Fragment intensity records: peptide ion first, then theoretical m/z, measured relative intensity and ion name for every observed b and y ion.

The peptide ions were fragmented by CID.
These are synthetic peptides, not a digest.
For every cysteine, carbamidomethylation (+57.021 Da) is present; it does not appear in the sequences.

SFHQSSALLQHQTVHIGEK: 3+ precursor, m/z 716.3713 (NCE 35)
```text
235.108; 3 = b2,
276.155; 4 = y2,
292.164; 1 = y5++,
294.132; 1 = b5++,
333.177; 11 = y3,
337.648; 2 = b6++,
372.167; 30 = b3,
373.167; 5 = b7++,
392.222; 1 = y7++,
429.709; 3 = b8++,
446.261; 21 = y4,
456.251; 9 = y8++,
486.251; 8 = b9++,
500.225; 20 = b4,
524.780; 21 = y9++,
550.280; 6 = b10++,
583.320; 30 = y5,
587.257; 16 = b5,
588.810; 5 = y10++,
645.352; 18 = y11++,
674.289; 18 = b6,
682.388; 22 = y6,
682.839; 22 = b12++,
701.894; 20 = y12++,
733.363; 4 = b13++,
737.412; 9 = y13++,
745.326; 5 = b7,
780.928; 30 = y14++,
783.436; 32 = y7,
824.444; 100 = y15++,
851.426; 21 = b15++,
858.410; 16 = b8,
888.474; 84 = y16++,
907.968; 18 = b16++,
911.495; 19 = y8,
936.479; 13 = b17++,
957.003; 43 = y17++,
971.495; 12 = b9,
1001.000; 13 = b18++,
1030.537; 5 = y18++,
1048.553; 18 = y9,
1099.553; 16 = b10,
1176.612; 6 = y10,
1236.612; 2 = b11,
1289.696; 2 = y11,
1364.671; 1 = b12,
1564.787; 1 = b14,
1647.881; 1 = y15
```

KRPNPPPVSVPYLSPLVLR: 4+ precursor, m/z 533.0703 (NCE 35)
```text
166.105; 1 = b4+++,
175.119; 9 = y1,
194.139; 1 = y3++,
198.455; 1 = b5+++,
230.806; 1 = b6+++,
250.681; 1 = y4++,
263.157; 1 = b7+++,
285.203; 2 = b2,
288.203; 11 = y2,
296.180; 2 = b8+++,
297.180; 3 = b5++,
299.208; 64 = y5++,
325.191; 2 = b9+++,
342.724; 37 = y6++,
345.706; 6 = b6++,
358.214; 6 = b10+++,
382.256; 3 = b3,
387.271; 16 = y3,
390.565; 21 = b11+++,
394.232; 6 = b7++,
399.266; 6 = y7++,
444.919; 20 = b12+++,
482.614; 39 = b13+++,
487.283; 14 = b9++,
496.299; 8 = b4,
500.355; 23 = y4,
511.624; 61 = b14+++,
536.817; 11 = b10++,
543.975; 5 = b15+++,
578.858; 8 = y10++,
581.670; 5 = b16+++,
585.343; 21 = b11++,
593.352; 7 = b5,
597.408; 84 = y5,
622.374; 7 = y11++,
652.387; 6 = b18+++,
666.875; 100 = b12++,
667.726; 30 = y18+++,
671.908; 10 = y12++,
684.440; 68 = y6,
690.405; 3 = b6,
720.435; 3 = y13++,
723.417; 67 = b13++,
766.933; 70 = b14++,
768.961; 6 = y14++,
787.457; 3 = b7,
797.524; 27 = y7,
815.459; 3 = b15++,
817.487; 1 = y15++,
872.001; 1 = b16++,
874.509; 1 = y16++,
886.526; 2 = b8,
921.535; 1 = b17++,
960.588; 3 = y8,
973.558; 1 = b9,
1057.641; 3 = y9,
1342.809; 1 = y12
```

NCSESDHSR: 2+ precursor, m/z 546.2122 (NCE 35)
```text
175.119; 6 = y1,
262.151; 11 = y2,
275.081; 35 = b2,
301.138; 4 = y5++,
362.113; 4 = b3,
365.659; 3 = y6++,
399.210; 32 = y3,
409.175; 9 = y7++,
459.156; 4 = b8++,
489.191; 33 = y8++,
514.237; 22 = y4,
578.188; 1 = b5,
601.269; 29 = y5,
693.214; 6 = b6,
730.311; 25 = y6,
817.344; 100 = y7,
830.273; 11 = b7,
917.305; 6 = b8,
977.374; 1 = y8
```

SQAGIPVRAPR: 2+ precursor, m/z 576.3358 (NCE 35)
```text
175.119; 18 = y1,
216.098; 40 = b2,
272.172; 22 = y2,
287.135; 23 = b3,
343.209; 32 = y3,
344.156; 42 = b4,
348.219; 41 = y6++,
404.761; 19 = y7++,
405.235; 19 = b8++,
433.272; 25 = y8++,
457.241; 29 = b5,
468.791; 46 = y9++,
489.280; 2 = b10++,
499.310; 9 = y4,
532.820; 25 = y10++,
554.293; 26 = b6,
598.378; 5 = y5,
653.362; 23 = b7,
695.431; 100 = y6,
808.515; 4 = y7,
809.463; 31 = b8,
865.537; 12 = y8,
880.500; 17 = b9,
936.574; 18 = y9,
977.553; 23 = b10,
1064.632; 1 = y10
```

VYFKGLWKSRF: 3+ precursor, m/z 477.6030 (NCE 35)
```text
161.597; 1 = y2++,
166.086; 2 = y1,
205.113; 1 = y3++,
263.139; 9 = b2,
269.161; 1 = y4++,
298.166; 1 = b5++,
322.187; 1 = y2,
354.708; 1 = b6++,
362.200; 2 = y5++,
409.219; 9 = y3,
410.207; 2 = b3,
447.253; 6 = y7++,
447.747; 3 = b7++,
511.301; 9 = y8++,
511.795; 7 = b8++,
537.314; 5 = y4,
538.302; 1 = b4,
555.311; 1 = b9++,
584.835; 100 = y9++,
595.324; 1 = b5,
633.361; 2 = b10++,
666.367; 43 = y10++,
708.408; 1 = b6,
723.394; 2 = y5,
836.478; 1 = y6,
893.499; 4 = y7,
894.487; 3 = b7,
1021.594; 1 = y8
```

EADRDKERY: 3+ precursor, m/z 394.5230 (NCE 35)
```text
182.081; 42 = y1,
201.087; 2 = b2,
234.116; 5 = y3++,
294.125; 3 = b5++,
298.164; 69 = y4++,
316.114; 56 = b3,
338.182; 19 = y2,
433.728; 100 = y6++,
467.225; 43 = y3,
472.215; 3 = b4,
491.241; 70 = y7++,
500.744; 85 = b8++,
526.760; 67 = y8++,
587.242; 9 = b5,
715.337; 1 = b6,
981.475; 1 = y7
```

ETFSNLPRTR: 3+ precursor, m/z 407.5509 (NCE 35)
```text
175.119; 3 = y1,
231.098; 2 = b2,
265.164; 25 = y4++,
276.167; 1 = y2,
321.706; 65 = y5++,
378.727; 75 = y6++,
422.243; 100 = y7++,
432.268; 1 = y3,
465.198; 1 = b4,
473.243; 2 = b8++,
495.778; 37 = y8++,
523.767; 1 = b9++,
529.320; 1 = y4,
546.301; 1 = y9++,
579.241; 1 = b5,
642.405; 1 = y5,
692.325; 1 = b6,
990.548; 1 = y8
```